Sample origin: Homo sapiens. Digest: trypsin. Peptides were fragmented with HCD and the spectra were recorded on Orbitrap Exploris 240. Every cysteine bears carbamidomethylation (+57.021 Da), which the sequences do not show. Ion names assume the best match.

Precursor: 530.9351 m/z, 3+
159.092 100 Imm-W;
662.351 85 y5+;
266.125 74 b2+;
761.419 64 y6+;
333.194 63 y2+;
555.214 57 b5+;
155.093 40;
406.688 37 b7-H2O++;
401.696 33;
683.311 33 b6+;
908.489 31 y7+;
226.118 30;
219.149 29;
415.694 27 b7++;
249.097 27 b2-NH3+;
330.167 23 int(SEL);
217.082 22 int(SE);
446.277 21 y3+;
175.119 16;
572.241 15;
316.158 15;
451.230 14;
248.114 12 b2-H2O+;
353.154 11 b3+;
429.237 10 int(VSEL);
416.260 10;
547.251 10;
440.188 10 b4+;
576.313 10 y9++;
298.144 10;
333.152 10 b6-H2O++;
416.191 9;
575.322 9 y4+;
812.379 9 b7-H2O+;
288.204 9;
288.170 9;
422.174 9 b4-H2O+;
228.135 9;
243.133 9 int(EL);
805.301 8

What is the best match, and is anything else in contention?
HQSSDKFVSELWK (prob. 99%)

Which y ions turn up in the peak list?
y2, y3, y4, y5, y6, y7 and y9.

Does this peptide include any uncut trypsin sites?
1, after K6.

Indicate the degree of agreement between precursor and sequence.
The calculated m/z equals 530.9352; accordingly, the error equals -0.2 ppm.